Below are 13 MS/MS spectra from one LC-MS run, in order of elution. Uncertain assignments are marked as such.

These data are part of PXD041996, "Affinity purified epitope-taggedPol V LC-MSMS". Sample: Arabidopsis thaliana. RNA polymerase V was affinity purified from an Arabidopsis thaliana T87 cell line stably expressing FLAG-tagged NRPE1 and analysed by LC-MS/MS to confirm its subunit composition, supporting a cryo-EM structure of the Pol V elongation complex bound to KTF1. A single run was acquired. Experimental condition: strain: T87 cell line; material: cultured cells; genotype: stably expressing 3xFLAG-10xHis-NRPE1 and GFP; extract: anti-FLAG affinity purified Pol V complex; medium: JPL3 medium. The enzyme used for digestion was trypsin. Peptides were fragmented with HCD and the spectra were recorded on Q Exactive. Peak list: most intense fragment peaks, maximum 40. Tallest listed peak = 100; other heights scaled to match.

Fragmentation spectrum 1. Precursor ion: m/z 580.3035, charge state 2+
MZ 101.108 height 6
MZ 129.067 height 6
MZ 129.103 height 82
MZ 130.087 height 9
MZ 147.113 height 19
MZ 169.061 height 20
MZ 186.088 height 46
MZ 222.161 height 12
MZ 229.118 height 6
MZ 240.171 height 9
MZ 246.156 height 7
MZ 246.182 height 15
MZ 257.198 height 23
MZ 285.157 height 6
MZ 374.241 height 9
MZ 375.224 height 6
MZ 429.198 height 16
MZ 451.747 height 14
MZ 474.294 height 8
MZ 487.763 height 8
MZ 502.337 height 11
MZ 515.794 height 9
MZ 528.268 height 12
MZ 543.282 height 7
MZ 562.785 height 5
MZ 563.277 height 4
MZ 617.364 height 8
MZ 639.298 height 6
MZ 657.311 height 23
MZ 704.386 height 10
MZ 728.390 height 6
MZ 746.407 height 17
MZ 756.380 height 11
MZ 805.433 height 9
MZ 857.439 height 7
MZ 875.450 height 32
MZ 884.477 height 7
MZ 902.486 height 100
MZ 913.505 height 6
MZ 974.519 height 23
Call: GQVEEDKGGIK 0.99
Residues whose order the peaks leave open: G1-Q2, G8-I10
Marked peaks: 101.108: imm(K), 129.103: y1-H2O, 130.087: y1-NH3, 147.113: y1, 169.061: b2-NH3, 186.088: b2, 285.157: b3, 374.241: y4, 487.763: y9^2, 502.337: y5, 543.282: y10-NH3^2, 617.364: y6, 728.390: y7-H2O, 746.407: y7, 857.439: y8-H2O, 875.450: y8, 974.519: y9
Likely co-fragmented peptide: KKPTTEVEVK, charge 2, m/z 579.84; its peaks: 246.182: y2, 257.198: b2, 375.224: y3, 474.294: y4, 704.386: y6, 805.433: y7, 902.486: y8, 913.505: b8

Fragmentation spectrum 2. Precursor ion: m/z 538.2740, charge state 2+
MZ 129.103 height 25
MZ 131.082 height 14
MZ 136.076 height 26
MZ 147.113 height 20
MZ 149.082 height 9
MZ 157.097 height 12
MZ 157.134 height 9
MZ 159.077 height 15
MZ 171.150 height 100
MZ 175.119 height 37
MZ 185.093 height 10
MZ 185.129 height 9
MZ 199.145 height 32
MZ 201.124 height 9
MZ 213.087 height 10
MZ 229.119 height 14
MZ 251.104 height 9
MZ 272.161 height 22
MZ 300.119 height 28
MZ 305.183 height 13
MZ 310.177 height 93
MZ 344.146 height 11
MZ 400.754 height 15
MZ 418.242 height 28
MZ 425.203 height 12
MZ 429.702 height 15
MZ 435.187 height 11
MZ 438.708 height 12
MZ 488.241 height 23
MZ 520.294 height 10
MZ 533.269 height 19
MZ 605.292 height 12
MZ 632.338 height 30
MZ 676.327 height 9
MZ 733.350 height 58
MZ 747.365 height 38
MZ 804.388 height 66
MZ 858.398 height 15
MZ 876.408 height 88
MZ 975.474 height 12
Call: SAIAGANGESAK 0.99
Residues whose order the peaks leave open: S1-A2, N7-E9
Marked peaks: 129.103: y1-H2O, 131.082: a2, 147.113: y1, 159.077: b2, 201.124: y2-NH3, 272.161: b3, 305.183: y3, 605.292: y6, 676.327: y7, 733.350: y8, 804.388: y9, 858.398: b10

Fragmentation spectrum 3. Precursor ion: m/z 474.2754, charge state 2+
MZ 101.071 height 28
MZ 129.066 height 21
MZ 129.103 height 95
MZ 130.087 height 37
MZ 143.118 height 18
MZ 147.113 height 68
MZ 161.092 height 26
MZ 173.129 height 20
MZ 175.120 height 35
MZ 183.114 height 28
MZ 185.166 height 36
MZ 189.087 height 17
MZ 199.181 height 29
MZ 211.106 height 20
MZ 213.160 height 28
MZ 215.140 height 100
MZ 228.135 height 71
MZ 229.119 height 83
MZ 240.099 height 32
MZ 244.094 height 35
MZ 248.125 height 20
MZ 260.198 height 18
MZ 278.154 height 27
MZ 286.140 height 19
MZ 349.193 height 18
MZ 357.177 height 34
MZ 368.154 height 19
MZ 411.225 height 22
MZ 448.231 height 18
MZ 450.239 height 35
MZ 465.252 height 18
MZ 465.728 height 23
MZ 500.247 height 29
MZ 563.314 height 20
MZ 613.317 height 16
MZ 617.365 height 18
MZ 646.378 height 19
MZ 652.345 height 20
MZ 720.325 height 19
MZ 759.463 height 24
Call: TSIEEIKK 0.45; alternatively TSLEELKK 0.45
Marked peaks, assuming the first: 129.103: y1-H2O, 130.087: y1-NH3, 147.113: y1, 161.092: a2, 189.087: b2, 646.378: y5, 759.463: y6

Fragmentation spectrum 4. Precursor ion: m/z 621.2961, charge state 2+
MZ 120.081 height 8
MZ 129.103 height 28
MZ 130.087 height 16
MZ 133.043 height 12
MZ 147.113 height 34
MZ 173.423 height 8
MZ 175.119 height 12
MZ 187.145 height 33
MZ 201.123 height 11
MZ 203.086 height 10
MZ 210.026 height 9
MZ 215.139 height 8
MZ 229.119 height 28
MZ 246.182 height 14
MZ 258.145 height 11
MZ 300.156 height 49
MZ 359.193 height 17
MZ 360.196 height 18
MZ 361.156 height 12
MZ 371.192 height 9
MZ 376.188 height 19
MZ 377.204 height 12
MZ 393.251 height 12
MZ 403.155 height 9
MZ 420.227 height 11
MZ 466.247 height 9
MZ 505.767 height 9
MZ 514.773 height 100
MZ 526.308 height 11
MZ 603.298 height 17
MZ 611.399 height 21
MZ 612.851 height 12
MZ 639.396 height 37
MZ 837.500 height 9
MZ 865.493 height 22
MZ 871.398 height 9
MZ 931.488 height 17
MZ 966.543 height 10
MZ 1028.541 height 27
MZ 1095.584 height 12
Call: QEIDEDLHSR 0.60; alternatively other 0.40
Marked peaks: 175.119: y1, 371.192: b3, 871.398: y7

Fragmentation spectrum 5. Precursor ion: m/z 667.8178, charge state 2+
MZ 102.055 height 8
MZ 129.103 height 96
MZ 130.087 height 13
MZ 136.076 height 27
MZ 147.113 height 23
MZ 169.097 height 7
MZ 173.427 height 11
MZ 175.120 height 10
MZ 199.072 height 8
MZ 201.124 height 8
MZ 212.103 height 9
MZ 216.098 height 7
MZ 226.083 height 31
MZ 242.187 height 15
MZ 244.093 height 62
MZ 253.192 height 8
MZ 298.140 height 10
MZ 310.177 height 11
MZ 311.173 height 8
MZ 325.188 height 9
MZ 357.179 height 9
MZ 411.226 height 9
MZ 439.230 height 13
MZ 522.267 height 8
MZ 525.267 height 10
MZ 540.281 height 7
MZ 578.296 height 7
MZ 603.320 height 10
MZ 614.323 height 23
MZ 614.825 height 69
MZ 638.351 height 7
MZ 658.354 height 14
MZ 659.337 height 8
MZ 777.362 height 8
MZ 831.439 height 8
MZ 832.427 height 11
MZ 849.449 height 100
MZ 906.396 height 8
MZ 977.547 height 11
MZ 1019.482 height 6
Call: VSELENDC[+57.0215]IQK 0.90
Residues whose order the peaks leave open: V1-E3, N6-Q10
Marked peaks: 102.055: imm(E), 129.103: y1-H2O, 130.087: y1-NH3, 147.113: y1, 169.097: b2-H2O, 298.140: b3-H2O, 411.226: b4-H2O, 777.362: y6, 906.396: y7, 1019.482: y8

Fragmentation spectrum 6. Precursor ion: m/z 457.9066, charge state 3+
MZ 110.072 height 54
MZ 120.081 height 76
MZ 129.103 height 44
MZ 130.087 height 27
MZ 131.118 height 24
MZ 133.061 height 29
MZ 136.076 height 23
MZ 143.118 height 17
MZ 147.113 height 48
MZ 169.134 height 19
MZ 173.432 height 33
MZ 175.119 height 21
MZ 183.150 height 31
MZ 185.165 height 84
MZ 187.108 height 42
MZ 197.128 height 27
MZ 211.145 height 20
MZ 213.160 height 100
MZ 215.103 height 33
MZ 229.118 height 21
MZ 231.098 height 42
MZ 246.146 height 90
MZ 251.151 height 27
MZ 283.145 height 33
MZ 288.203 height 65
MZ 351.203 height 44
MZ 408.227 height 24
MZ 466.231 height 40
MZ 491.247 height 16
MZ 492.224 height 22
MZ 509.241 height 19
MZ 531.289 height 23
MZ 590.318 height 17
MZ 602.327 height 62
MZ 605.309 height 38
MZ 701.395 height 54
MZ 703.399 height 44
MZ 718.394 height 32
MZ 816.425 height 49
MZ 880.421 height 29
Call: LQLHSNNVDGFK 0.90
Residues whose order the peaks leave open: L1-L3, S5-V8, G10-F11
Marked peaks: 110.072: imm(H), 120.081: imm(F), 129.103: y1-H2O, 130.087: y1-NH3, 147.113: y1, 351.203: y3, 466.231: y4, 509.241: y9^2, 880.421: y8

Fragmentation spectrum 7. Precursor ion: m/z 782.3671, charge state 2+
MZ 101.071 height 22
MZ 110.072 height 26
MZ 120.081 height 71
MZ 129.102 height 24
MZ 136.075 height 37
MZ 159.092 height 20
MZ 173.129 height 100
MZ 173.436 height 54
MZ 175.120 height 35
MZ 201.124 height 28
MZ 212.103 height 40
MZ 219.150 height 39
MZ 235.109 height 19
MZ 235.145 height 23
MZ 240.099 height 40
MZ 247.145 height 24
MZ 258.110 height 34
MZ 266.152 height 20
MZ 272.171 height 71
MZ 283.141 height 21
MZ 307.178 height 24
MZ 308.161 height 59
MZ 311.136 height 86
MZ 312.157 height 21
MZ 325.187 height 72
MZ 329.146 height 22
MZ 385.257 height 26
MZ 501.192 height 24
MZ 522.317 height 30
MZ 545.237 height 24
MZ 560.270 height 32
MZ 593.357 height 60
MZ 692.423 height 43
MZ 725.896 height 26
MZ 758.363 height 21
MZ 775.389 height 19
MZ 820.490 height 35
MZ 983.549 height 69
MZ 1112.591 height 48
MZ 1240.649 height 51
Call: SIGEEC[+57.0215]IQEEELK 0.60; alternatively other 0.40
Marked peaks: 101.071: imm(Q), 129.102: y1-H2O, 173.129: a2, 201.124: b2, 758.363: y6-NH3, 775.389: y6

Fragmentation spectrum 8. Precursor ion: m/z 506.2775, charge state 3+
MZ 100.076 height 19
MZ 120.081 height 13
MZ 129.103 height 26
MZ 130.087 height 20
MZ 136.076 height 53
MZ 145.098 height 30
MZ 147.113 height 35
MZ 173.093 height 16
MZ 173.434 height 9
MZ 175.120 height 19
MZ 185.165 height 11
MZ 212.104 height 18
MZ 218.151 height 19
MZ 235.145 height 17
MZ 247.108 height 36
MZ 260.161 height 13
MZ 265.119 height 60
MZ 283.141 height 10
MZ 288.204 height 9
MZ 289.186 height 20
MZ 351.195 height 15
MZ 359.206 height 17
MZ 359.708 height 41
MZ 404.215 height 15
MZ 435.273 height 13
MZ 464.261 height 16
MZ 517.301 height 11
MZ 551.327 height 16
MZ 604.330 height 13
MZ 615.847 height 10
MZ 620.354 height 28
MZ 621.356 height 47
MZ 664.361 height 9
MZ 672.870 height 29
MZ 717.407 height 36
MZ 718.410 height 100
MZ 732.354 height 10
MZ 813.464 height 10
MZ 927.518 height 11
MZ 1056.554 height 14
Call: ATNEFRPALIDAAK 0.99
Residues whose order the peaks leave open: A1-T2, F5-L9
Marked peaks: 120.081: imm(F), 129.103: y1-H2O, 130.087: y1-NH3, 145.098: y3^2, 147.113: y1, 173.093: b2, 218.151: y2, 289.186: y3, 404.215: y4, 517.301: y5, 551.327: y10^2, 615.847: y11^2, 664.361: y12-NH3^2, 672.870: y12^2

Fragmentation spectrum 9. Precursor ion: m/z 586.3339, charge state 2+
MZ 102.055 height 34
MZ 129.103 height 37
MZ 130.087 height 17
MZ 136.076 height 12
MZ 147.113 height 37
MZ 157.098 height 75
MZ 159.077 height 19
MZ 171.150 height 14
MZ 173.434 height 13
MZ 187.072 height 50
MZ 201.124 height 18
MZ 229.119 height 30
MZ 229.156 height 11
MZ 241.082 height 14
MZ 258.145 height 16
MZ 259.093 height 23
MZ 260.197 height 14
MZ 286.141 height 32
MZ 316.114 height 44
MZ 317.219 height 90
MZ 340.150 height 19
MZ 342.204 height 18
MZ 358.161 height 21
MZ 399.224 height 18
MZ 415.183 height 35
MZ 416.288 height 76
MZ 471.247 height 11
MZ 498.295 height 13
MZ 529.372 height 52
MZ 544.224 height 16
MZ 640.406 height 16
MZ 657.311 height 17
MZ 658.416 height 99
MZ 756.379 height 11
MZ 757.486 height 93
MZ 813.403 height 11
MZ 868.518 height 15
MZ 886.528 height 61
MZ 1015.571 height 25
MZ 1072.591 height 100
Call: EDIGEVVLLGK 0.85; alternatively EDIGEVLVLGK 0.10
Residues whose order the peaks leave open: E1-I3, V7-L8, L9-G10
Marked peaks, assuming the first: 102.055: a1, 129.103: y1-H2O, 130.087: y1-NH3, 147.113: y1, 286.141: int(DIG), 317.219: y3, 340.150: b3-H2O, 358.161: b3, 399.224: int(IGEV), 415.183: b4, 529.372: y5, 544.224: b5, 757.486: y7

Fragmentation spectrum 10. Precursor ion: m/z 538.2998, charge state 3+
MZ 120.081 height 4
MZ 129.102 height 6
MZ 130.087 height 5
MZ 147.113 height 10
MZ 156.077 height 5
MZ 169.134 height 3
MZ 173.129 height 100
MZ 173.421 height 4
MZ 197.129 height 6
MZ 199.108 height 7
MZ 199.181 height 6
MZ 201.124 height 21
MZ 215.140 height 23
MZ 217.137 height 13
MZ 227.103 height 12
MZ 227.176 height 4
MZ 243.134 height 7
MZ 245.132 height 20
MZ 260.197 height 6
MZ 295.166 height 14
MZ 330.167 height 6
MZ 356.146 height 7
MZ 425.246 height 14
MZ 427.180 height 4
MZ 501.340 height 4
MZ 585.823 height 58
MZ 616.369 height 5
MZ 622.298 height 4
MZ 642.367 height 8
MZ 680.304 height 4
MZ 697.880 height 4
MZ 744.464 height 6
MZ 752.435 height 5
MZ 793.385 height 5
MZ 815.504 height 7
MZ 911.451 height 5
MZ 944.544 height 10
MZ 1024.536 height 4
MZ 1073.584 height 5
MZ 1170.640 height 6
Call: SLELPEEAKDQLLK 0.99
Residues whose order the peaks leave open: S1-L2, Q11-L12
Marked peaks: 129.102: y1-H2O, 130.087: y1-NH3, 147.113: y1, 173.129: a2, 199.108: int(PE-CO), 199.181: int(LL-CO), 201.124: b2, 215.140: int(LE-CO), 227.103: int(PE), 227.176: int(LL), 243.134: int(LE), 260.197: y2, 330.167: b3, 356.146: int(PEE), 427.180: int(PEEA), 501.340: y4, 585.823: y10^2, 616.369: y5, 642.367: y11^2, 697.880: y12-H2O^2, 744.464: y6, 815.504: y7, 944.544: y8, 1073.584: y9, 1170.640: y10

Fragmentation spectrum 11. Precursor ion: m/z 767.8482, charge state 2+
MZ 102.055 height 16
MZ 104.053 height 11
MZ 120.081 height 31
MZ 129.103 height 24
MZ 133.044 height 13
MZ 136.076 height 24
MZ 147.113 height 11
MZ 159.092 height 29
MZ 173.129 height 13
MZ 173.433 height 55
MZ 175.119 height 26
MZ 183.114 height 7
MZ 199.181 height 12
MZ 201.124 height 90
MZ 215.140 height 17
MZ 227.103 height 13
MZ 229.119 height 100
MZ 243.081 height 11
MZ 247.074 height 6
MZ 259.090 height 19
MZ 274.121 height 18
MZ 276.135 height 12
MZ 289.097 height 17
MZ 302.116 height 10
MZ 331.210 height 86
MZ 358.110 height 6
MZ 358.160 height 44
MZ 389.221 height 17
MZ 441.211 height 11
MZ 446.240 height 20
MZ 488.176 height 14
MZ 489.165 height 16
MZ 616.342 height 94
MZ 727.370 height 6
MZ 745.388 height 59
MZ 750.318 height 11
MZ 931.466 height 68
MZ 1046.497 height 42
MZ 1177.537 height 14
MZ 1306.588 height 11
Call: VEEMDWEGIDGVR 0.99
Residues whose order the peaks leave open: V1-E2, G8-I9, G11-V12
Marked peaks: 102.055: imm(E), 104.053: imm(M), 159.092: imm(W), 175.119: y1, 201.124: a2, 229.119: b2, 247.074: int(MD), 274.121: int(DW-CO), 302.116: int(DW), 331.210: y3, 358.160: b3, 446.240: y4, 488.176: int(DWEG), 616.342: y6, 727.370: y7-H2O, 745.388: y7, 931.466: y8, 1046.497: y9, 1177.537: y10, 1306.588: y11

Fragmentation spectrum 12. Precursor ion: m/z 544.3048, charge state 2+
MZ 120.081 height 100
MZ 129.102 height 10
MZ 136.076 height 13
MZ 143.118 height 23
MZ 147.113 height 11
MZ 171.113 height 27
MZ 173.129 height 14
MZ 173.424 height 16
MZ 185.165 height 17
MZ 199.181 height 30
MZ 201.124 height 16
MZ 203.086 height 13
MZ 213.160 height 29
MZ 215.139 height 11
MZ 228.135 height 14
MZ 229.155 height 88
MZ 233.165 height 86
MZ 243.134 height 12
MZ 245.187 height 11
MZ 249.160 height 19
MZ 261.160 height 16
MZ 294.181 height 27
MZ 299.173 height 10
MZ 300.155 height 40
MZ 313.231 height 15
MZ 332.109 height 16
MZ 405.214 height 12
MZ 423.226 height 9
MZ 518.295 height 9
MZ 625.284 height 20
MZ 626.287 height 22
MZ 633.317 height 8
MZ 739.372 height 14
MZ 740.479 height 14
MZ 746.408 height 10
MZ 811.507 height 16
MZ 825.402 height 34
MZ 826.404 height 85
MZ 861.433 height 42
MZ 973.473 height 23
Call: LIDLDELTR 0.90
Residues whose order the peaks leave open: E6-R9
Marked peaks: 199.181: a2, 518.295: y4, 633.317: y5, 746.408: y6, 861.433: y7

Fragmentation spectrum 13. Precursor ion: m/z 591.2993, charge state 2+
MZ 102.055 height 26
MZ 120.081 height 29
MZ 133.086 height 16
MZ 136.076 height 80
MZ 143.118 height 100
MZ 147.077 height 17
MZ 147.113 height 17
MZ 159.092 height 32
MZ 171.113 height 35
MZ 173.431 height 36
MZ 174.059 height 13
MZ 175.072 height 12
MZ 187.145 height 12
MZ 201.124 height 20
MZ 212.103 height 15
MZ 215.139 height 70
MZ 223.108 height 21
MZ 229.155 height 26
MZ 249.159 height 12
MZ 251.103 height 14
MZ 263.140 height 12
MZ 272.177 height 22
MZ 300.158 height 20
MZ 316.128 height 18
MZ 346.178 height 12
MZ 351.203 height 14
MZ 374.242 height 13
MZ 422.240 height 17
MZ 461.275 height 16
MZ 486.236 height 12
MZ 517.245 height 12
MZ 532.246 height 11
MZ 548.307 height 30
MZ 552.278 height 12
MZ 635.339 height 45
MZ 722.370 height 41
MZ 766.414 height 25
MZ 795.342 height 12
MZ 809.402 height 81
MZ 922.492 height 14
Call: [+42.0106]-MEITLNSGFK 0.90
Residues whose order the peaks leave open: E2-I3, T4-L5, N6-S7, G8-F9
Marked peaks: 102.055: imm(E), 120.081: imm(F), 147.113: y1, 174.059: b1, 351.203: y3, 552.278: y5, 766.414: y7